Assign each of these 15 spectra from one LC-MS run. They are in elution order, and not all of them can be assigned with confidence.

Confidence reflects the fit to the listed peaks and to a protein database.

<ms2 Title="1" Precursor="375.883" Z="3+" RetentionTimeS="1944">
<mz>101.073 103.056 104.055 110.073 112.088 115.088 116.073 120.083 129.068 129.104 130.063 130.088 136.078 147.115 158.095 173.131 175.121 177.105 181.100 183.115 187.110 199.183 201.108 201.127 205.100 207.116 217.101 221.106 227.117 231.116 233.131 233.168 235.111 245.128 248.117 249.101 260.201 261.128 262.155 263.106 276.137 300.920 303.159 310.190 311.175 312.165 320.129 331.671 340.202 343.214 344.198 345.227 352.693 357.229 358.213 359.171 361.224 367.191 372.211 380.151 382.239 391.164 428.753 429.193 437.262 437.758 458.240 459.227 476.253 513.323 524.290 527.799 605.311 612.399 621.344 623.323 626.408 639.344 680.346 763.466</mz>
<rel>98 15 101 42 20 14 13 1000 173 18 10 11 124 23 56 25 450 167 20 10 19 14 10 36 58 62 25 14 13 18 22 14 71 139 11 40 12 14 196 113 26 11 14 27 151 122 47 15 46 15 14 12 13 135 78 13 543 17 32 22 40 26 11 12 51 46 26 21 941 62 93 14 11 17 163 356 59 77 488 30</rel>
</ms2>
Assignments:
136.078 imm(Y)
101.073 imm(Q)
235.111 b2
513.323 y5
207.116 a2
626.408 y6
437.758 y8-17^2+
110.073 imm(H)
382.239 y7^2+
763.466 y7
217.101 b2-18
112.088 imm(R-17)
527.799 y9^2+
Sequence: AYQHLGRPLA 0.90
Likely co-fragmented peptide: AGFDVSR (2+), giving b2 129.068, y1 175.121, y2 262.155, b3 276.137, y3 361.224, b4 391.164, y4 476.253, y5 623.323, y6 680.346

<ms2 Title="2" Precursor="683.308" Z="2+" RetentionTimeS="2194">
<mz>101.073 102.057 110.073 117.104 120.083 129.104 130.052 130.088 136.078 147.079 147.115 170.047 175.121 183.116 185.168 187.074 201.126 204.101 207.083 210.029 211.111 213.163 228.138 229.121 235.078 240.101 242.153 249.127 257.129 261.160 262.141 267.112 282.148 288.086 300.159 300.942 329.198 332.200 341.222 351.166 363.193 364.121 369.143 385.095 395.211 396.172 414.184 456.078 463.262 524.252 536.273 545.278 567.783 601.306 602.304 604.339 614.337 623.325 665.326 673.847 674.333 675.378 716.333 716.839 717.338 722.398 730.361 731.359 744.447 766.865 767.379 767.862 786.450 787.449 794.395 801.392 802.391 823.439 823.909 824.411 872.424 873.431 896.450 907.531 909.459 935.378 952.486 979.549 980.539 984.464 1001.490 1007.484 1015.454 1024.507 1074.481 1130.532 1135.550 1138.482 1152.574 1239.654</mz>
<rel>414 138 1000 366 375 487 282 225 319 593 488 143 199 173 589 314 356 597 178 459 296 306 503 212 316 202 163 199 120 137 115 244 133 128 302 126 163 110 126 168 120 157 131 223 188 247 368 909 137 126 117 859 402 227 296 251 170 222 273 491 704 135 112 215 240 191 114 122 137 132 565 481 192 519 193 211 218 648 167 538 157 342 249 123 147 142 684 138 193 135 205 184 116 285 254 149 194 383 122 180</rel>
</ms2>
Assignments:
110.073 imm(H)
204.101 y2
147.079 y1
228.138 b2
101.073 imm(Q)
1138.482 y10
120.083 imm(F)
187.074 y2-17
211.111 b2-17
130.052 y1-17
1074.481 y10-64
1015.454 b9
Sequence: VQPM(+15.99)HSTSMFGQ 0.50; alternatively VQPMHSTSM(+15.99)FGQ 0.40
Likely co-fragmented peptide: M(+15.99)SEQAAESYGFK (2+), giving y1 147.115, b2 235.078, b3 364.121, y5 601.306, y7 801.392, y8 872.424

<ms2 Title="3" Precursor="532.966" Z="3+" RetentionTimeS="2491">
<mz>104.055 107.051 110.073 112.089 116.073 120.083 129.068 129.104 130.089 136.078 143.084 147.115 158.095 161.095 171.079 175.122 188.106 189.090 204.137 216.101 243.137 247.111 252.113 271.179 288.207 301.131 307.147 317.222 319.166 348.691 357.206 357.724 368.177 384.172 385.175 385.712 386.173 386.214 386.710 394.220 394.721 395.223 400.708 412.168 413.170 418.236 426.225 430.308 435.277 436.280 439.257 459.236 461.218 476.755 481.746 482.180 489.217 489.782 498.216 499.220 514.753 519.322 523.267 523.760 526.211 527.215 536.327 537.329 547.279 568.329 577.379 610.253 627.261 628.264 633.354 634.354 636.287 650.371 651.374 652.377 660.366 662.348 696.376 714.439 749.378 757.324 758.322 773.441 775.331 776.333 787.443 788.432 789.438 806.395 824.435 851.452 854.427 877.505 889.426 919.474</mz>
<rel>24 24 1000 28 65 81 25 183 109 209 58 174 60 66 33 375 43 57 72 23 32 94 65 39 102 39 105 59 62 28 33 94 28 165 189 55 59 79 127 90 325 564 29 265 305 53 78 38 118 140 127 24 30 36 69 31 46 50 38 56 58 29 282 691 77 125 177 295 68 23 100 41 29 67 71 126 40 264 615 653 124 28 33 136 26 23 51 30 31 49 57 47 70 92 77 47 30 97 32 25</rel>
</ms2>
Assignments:
129.104 y1-18
147.115 y1
660.366 y6
130.089 y1-17
824.435 b8
204.137 y2
547.279 y5
319.166 y3
418.236 y4
696.376 b7
348.691 b7^2+
129.068 b2
Sequence: AGLKPNDQILEVDGK 0.90

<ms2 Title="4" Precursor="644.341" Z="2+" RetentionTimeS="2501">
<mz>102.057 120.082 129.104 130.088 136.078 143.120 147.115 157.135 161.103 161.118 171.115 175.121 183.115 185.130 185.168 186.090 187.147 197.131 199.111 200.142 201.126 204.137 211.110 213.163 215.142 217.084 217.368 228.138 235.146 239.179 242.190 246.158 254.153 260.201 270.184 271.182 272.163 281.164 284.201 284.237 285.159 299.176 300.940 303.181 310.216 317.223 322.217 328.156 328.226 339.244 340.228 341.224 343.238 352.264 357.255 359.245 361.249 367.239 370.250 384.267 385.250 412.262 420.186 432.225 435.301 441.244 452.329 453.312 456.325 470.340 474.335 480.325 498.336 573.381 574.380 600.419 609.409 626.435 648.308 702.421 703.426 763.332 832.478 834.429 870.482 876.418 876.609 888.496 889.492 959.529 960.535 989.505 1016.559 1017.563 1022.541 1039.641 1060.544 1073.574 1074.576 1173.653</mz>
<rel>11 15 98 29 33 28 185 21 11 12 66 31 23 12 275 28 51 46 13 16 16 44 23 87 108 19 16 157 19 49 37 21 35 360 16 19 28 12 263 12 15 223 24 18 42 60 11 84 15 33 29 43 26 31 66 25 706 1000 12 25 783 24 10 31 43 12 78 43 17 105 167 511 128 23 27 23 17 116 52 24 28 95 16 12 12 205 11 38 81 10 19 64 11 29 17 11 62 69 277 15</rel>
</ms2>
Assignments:
299.176 b3
876.418 y8
228.138 b2
763.332 y7
989.505 y9
1060.544 y10
648.308 y6
175.121 y1
432.225 y4
384.267 a4
412.262 b4
211.110 b2-17
246.158 y2
271.182 a3
303.181 y3
200.142 a2
281.164 b3-18
102.057 imm(E)
Sequence: LNAILDTDEGAR 0.90

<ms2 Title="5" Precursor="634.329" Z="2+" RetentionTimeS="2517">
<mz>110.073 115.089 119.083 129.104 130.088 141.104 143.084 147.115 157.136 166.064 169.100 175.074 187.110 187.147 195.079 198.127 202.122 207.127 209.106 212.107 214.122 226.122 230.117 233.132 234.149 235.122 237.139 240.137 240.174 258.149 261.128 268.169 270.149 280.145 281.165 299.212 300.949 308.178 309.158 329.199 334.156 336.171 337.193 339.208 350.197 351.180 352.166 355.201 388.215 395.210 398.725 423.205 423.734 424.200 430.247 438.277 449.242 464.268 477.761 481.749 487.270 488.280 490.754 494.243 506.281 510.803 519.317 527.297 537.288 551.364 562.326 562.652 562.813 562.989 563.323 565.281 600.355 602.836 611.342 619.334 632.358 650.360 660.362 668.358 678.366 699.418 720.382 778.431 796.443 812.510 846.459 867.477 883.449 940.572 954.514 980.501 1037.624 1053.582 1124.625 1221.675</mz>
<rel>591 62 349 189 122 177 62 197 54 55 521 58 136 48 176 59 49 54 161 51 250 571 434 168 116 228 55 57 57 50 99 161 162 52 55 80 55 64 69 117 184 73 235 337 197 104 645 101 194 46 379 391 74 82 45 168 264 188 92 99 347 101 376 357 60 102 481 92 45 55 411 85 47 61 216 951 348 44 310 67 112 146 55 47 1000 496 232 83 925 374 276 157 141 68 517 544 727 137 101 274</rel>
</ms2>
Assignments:
980.501 y9
490.754 y9^2+
720.382 y7
147.115 y1
129.104 y1-18
270.149 b3-18
883.449 y8
130.088 y1-17
481.749 y9-18^2+
619.334 y6
175.074 b2
258.149 y2-17
Sequence: SSIPYTMVGGQK 0.90
Likely co-fragmented peptide: TQPQIVIGTPGR (2+), giving b2 230.117, y3 329.199, y4 430.247, y5 487.270, y6 600.355, y8 812.510, y9 940.572, y10 1037.624

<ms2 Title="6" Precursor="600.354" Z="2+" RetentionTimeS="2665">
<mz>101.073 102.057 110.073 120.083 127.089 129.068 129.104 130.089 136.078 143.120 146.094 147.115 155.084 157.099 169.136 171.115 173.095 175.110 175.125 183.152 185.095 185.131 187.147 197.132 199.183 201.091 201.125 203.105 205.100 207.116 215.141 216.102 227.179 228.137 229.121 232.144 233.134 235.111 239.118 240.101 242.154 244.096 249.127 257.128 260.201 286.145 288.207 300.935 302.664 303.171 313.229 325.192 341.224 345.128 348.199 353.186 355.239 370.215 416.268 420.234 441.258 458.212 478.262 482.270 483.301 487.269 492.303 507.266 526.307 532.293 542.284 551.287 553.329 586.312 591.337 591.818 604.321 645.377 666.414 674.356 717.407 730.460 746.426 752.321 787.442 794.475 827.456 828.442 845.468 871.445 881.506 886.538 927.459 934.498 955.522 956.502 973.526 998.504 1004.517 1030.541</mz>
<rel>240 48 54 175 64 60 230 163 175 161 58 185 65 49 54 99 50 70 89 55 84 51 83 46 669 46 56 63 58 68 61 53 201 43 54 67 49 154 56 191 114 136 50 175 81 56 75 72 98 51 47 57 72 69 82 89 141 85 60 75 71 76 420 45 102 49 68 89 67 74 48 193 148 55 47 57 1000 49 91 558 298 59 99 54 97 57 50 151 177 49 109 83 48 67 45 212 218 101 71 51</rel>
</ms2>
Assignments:
604.321 y5
199.183 a2
478.262 y8-18^2+
717.407 y6
101.073 imm(Q)
129.104 y1-18
973.526 y8
956.502 y8-17
227.179 b2
147.115 y1
845.468 y7
130.089 y1-17
828.442 y7-17
355.239 b3
483.301 b4
302.664 y5^2+
507.266 y4
370.215 int(IQQ)
260.201 y2
458.212 int(LPSC(+57.02))
420.234 y3
345.128 int(PSC(+57.02))
586.312 y5-18
827.456 y7-18
487.269 y8^2+
955.522 y8-18
Sequence: LIQQLPSC(+57.02)LK 0.99

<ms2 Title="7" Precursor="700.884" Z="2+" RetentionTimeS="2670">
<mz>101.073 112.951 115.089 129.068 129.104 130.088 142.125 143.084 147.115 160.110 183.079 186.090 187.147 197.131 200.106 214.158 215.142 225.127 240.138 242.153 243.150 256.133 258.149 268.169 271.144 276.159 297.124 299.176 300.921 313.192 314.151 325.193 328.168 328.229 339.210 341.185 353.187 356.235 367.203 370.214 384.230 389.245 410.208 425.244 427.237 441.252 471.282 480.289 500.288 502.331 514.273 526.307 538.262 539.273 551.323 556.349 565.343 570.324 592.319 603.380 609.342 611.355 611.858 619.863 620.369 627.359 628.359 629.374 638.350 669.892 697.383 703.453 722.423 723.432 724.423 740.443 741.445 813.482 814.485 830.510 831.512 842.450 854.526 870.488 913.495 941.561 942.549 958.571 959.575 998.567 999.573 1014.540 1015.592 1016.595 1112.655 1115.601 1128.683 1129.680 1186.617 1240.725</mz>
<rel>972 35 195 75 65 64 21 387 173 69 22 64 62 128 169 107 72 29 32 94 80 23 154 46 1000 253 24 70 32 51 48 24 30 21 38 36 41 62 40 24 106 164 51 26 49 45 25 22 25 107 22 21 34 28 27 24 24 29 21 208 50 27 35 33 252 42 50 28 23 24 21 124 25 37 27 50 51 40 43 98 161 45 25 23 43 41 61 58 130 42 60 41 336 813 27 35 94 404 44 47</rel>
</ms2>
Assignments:
101.073 imm(Q)
147.115 y1
197.131 b2-18
215.142 b2
129.104 y1-18
130.088 y1-17
187.147 a2
268.169 b3-18
842.450 y7
1186.617 y11
913.495 y8
1014.540 y9
367.203 y3
551.323 y5
480.289 y4
Sequence: LTATTAYQAIGYK 0.90
Likely co-fragmented peptide: AAQLGQQVTLIEK (2+), giving b2 143.084, b3 271.144, y2 276.159, b4 384.230, y3 389.245, b5 441.252, y4 502.331, y5 603.380, y7 830.510, y8 958.571, y9 1015.592, y10 1128.683

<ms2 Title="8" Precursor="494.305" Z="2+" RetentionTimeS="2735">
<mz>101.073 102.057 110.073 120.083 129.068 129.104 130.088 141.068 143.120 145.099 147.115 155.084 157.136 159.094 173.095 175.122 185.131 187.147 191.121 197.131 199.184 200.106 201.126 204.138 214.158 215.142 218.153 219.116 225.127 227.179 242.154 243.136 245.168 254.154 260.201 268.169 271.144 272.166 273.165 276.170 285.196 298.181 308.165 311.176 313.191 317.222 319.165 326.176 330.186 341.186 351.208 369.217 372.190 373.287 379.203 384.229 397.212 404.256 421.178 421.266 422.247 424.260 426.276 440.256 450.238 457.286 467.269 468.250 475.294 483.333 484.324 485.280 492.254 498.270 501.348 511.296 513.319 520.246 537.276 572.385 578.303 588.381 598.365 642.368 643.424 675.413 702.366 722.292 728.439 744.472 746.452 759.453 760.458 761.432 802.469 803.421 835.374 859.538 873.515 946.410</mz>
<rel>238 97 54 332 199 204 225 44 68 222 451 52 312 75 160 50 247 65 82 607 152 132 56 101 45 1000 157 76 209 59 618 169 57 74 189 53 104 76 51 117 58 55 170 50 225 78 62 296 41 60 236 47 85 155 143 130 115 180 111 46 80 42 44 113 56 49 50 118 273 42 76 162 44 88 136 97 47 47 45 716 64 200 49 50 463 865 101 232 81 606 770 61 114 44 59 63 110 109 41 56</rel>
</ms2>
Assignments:
675.413 y7
746.452 y8
242.154 b3
147.115 y1
475.294 y5
101.073 a2
130.088 y1-17
313.191 b4
129.104 y1-18
588.381 y6
129.068 b2
404.256 y4
218.153 y2
859.538 y9
728.439 y8-18
317.222 y3
272.166 int(LAS)
254.154 int(LAS-18)
285.196 a4
201.126 y2-17
457.286 y5-18
421.266 y9-18^2+
214.158 a3
Sequence: GALASLASVAK 0.99

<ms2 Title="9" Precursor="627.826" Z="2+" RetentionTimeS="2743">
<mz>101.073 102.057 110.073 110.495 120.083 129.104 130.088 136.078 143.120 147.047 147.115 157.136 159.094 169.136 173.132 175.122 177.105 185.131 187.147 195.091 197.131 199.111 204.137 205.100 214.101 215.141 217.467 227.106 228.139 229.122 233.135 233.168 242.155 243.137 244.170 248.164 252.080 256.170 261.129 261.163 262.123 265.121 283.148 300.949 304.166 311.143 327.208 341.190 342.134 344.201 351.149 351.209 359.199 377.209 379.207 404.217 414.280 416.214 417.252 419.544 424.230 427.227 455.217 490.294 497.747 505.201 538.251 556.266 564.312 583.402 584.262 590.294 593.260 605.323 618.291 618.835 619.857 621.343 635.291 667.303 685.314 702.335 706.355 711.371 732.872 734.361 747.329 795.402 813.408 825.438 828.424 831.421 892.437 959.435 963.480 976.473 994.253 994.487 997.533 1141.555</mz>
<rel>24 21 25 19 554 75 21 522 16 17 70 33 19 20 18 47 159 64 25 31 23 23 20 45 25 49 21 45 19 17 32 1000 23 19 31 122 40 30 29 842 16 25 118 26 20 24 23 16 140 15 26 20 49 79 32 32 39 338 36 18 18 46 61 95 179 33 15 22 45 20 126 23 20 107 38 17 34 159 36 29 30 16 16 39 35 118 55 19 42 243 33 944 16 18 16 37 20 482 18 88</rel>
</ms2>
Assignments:
233.168 a2
831.421 y7
261.163 b2
120.083 imm(F)
136.078 imm(Y)
994.487 y8
416.214 y7^2+
497.747 y8^2+
342.134 int(PED)
584.262 int(PEDIE)
248.164 y2
283.148 int(FY-28)
734.361 y6
605.323 y5
490.294 y4
1141.555 y9
377.209 y3
129.104 y1-18
147.115 y1
455.217 int(PEDI)
359.199 y3-18
215.141 int(IE-28)
227.106 int(PE)
813.408 y7-18
976.473 y8-18
505.201 int(YPED)
685.314 int(PEDIET)
261.129 int(YP)
311.143 int(FY)
199.111 int(PE-28)
102.057 imm(E)
130.088 y1-17
243.137 int(IE)
424.230 b3
229.122 int(DI)
Sequence: IFYPEDIETK 0.99

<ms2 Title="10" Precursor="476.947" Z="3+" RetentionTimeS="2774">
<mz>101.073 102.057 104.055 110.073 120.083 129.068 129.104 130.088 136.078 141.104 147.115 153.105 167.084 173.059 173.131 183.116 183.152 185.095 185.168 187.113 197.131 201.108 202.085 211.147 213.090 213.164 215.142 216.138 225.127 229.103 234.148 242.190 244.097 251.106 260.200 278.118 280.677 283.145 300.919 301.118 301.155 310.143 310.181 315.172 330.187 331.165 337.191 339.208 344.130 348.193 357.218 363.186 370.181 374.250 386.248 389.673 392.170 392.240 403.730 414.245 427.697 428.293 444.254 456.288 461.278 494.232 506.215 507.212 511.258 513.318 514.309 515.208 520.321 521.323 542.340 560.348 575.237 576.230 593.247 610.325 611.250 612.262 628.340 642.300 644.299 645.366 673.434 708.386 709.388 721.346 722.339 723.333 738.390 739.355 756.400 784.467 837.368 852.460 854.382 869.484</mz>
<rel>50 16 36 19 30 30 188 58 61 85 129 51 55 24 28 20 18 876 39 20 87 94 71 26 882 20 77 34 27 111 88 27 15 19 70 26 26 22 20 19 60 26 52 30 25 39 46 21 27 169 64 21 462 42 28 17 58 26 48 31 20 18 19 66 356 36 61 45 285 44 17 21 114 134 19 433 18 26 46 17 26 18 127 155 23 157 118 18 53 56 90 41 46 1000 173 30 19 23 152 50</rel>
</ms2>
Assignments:
560.348 y5
461.278 y4
129.104 y1-18
756.400 b7
147.115 y1
628.340 b6
673.434 y6
260.200 y2
456.288 b4
357.218 b3
301.155 int(VSN)
130.088 y1-17
869.484 b8
101.073 imm(Q)
738.390 b7-18
784.467 y7-17
315.172 int(SNL)
242.190 b2
280.677 y5^2+
852.460 b8-17
283.145 int(VSN-18)
339.208 b3-18
444.254 y4-17
301.118 int(GDQ)
542.340 y5-18
428.293 a4
610.325 b6-18
Sequence: KLDVGDQLVSNLK 0.99

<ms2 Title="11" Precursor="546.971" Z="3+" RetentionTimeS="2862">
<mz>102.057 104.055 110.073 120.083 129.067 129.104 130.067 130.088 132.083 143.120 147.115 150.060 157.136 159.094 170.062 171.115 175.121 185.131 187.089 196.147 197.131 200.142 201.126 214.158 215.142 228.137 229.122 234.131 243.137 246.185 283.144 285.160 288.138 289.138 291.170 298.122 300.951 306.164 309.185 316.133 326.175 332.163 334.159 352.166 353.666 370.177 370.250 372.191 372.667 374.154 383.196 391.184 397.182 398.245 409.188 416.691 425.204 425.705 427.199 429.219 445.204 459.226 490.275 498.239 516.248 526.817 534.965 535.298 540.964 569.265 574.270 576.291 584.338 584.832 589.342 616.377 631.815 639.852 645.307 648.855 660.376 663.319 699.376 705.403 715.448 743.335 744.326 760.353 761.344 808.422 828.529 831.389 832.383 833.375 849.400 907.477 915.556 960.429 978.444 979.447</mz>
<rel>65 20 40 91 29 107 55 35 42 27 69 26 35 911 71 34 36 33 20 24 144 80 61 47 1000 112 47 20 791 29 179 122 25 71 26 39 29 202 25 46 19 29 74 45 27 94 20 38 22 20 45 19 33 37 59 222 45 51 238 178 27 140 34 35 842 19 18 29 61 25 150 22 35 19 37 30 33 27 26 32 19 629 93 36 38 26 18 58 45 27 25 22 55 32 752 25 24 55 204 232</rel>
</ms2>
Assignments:
129.104 y1-18
699.376 y12^2+
147.115 y1
102.057 imm(E)
540.964 precursor-18^3+
214.158 a2
110.073 imm(H)
715.448 y6
130.088 y1-17
584.338 y10^2+
397.182 b7-18^2+
631.815 b11-18^2+
648.855 y11^2+
616.377 y5
246.185 y2
353.666 b6-18^2+
639.852 y11-18^2+
828.529 y7
569.265 b5-18
915.556 y8
576.291 b10^2+
526.817 y9^2+
326.175 b3-17
Sequence: QITEDHSLVQELVK 0.90

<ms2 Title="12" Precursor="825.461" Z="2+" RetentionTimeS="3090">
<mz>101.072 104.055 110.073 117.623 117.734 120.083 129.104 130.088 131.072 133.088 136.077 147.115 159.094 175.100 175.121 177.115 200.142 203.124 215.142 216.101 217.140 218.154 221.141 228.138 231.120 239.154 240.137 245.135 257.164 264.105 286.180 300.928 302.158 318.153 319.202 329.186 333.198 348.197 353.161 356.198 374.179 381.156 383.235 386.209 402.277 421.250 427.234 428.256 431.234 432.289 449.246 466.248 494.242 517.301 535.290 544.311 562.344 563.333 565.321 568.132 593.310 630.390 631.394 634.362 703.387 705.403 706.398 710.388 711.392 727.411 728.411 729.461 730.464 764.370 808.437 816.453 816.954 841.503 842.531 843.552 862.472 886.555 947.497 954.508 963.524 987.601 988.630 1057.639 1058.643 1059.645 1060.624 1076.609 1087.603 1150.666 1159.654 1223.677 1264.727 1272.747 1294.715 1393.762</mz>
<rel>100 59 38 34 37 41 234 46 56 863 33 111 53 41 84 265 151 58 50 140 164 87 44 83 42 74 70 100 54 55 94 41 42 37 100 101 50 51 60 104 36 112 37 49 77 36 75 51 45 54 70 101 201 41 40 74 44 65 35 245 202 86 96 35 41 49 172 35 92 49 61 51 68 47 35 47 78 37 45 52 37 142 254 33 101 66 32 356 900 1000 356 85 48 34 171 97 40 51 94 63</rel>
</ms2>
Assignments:
129.104 y1-18
200.142 y2-18
886.555 y8
147.115 y1
319.202 y3
101.072 imm(Q)
218.154 y2
816.954 precursor-17^2+
239.154 b2-18
240.137 b2-17
987.601 y9
563.333 y5
1393.762 y12
104.055 imm(M)
257.164 b2
432.289 y4
386.209 b3
1087.603 b9
816.453 precursor-18^2+
764.370 b6
130.088 y1-17
535.290 b9-18^2+
1264.727 y11
1150.666 y10
136.077 imm(Y)
Sequence: KQENYTPILMLTAK 0.90

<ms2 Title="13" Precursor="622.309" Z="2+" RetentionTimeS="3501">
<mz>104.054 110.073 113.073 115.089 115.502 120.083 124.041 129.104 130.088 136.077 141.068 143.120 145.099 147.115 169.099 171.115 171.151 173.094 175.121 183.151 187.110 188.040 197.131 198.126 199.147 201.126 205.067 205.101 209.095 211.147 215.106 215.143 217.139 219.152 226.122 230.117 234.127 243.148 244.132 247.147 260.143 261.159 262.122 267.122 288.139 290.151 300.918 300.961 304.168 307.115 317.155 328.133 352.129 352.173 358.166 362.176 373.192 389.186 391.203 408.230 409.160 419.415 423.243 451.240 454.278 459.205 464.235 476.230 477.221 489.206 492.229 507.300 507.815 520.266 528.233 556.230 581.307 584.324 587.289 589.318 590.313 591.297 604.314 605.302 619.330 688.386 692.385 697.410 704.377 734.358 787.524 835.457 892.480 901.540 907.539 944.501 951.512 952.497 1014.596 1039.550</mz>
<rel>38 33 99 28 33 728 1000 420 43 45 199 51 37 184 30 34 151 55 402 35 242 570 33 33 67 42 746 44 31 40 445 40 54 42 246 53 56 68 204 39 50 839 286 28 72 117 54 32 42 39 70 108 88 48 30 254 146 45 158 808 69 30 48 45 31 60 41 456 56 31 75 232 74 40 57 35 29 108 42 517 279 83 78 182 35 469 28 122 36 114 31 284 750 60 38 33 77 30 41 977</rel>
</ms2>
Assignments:
1039.550 y8
892.480 y7
205.067 b2
120.083 imm(F)
589.318 y4
688.386 y5
476.230 y3
175.121 y1
835.457 y6
590.313 precursor-64^2+
141.068 b2-64
290.151 y2
591.297 b6-64
492.229 b5-64
288.139 b3-64
409.160 b4
459.205 y3-17
528.233 a5
352.173 int(FGF)
451.240 int(FGFV)
304.168 int(GFV)
104.054 imm(M)
556.230 b5
Sequence: GM(+15.99)FGFVIWDR 0.99

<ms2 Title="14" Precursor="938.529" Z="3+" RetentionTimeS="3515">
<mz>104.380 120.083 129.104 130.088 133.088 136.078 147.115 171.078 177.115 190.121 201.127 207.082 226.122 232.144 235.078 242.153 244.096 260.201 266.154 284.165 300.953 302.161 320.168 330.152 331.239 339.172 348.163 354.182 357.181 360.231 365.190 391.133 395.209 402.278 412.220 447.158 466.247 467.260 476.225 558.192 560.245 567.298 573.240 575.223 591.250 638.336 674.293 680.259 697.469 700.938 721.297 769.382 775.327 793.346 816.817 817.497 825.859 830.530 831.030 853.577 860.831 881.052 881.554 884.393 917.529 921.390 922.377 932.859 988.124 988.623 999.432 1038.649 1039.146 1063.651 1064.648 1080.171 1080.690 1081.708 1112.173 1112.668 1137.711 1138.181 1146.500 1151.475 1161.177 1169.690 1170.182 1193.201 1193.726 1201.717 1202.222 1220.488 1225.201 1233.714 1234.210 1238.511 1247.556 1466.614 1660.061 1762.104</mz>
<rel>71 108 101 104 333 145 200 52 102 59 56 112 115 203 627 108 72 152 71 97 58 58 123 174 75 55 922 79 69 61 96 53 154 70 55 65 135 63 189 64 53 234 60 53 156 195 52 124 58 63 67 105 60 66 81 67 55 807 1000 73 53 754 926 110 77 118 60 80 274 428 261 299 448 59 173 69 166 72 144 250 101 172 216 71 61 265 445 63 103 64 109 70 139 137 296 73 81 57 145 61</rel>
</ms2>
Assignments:
831.030 y15^2+ M+1
881.554 y16^2+ M+1
348.163 b3
830.530 y15^2+
881.052 y16^2+
235.078 b2
1039.146 y19^2+ M+1
1170.182 y21^2+ M+1
988.623 y18^2+ M+1
1038.649 y19^2+
1234.210 y22^2+ M+1
988.124 y18^2+
1169.690 y21^2+
1112.668 y20^2+ M+1
147.115 y1
476.225 b4
330.152 b3-18
591.250 b5
260.201 y2
1660.061 y15
1112.173 y20^2+
1225.201 y22-17^2+
1233.714 y22^2+
320.168 a3
207.082 a2
1202.222 y22-64^2+ M+1
242.153 int(VAA)
130.088 y1-17
129.104 y1-18
284.165 b3-64
932.859 precursor-17^3+
354.182 int(PQQ)
331.239 y3
853.577 y8
402.278 y4
357.181 int(IQD)
1080.171 y20-64^2+
1201.717 y22-64^2+
1161.177 y21-17^2+
573.240 b5-18
922.377 b8-18
697.469 y7
391.133 int(QDM(+15.99))
171.078 b2-64
674.293 b6-64
Sequence: M(+15.99)SIQDM(+15.99)TTITPQQLINIRPVVAAIK 0.99

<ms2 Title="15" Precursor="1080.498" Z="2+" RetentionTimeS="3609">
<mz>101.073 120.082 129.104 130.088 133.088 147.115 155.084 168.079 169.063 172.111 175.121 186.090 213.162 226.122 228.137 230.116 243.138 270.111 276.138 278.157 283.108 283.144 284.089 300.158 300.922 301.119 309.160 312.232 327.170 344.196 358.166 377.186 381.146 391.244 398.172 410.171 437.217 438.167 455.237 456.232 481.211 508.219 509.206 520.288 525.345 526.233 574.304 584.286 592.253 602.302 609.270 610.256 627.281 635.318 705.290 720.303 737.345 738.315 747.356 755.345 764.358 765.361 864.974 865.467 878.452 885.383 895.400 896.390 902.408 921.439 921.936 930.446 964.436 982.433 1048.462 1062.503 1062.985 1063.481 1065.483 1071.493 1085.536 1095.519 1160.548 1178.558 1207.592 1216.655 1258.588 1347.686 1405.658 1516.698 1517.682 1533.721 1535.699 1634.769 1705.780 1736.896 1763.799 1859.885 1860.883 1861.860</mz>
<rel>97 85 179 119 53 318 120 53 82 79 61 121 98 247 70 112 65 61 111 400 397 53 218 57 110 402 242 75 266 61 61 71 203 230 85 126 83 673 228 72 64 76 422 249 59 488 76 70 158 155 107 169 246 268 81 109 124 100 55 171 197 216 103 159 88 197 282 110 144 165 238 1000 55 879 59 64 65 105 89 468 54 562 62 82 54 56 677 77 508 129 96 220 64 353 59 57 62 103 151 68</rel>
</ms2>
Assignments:
930.446 y16^2+
982.433 y8
1258.588 y10
438.167 b5-17
1095.519 y9
1405.658 y11
526.233 b6
1071.493 precursor-18^2+
509.206 b6-17
301.119 b3
278.157 y2
283.108 b3-18
1634.769 y13
147.115 y1
895.400 y7
635.318 y5
327.170 int(PGAT)
520.288 y4
226.122 int(PGA)
627.281 b7
921.936 y16-17^2+
391.244 y3
1533.721 y12
284.089 b3-17
381.146 b4-17
885.383 b9-17
764.358 y6
129.104 y1-18
755.345 b8
610.256 b7-17
921.439 y16-18^2+
602.302 int(PGATQF)
1860.883 y16 M+1
902.408 b9
1516.698 y12-17
186.090 b2
155.084 int(PG)
130.088 y1-17
230.116 int(TQ)
276.138 int(QF)
609.270 b7-18
1859.885 y16
738.315 b8-17
101.073 a1
1065.483 b10
120.082 imm(F)
398.172 b4
1178.558 b11
169.063 b2-17
508.219 b6-18
377.186 int(TQF)
243.138 int(EL)
1160.548 b11-18
270.111 int(GDP)
358.166 int(DEL)
1048.462 b10-17
964.436 y8-18
168.079 b2-18
Sequence: QGDPGATQFYLSMEDELMK 0.99

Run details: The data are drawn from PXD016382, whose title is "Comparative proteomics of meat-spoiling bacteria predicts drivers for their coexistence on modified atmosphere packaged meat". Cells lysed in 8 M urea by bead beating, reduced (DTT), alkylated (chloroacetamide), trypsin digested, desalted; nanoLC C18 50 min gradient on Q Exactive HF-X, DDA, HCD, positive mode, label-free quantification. Sample conditions: material: bacterial cells; medium: meat simulation medium; time: exponential growth phase. Proteins were cut into peptides with trypsin. Fragmentation by HCD; spectra measured on Q Exactive HF-X.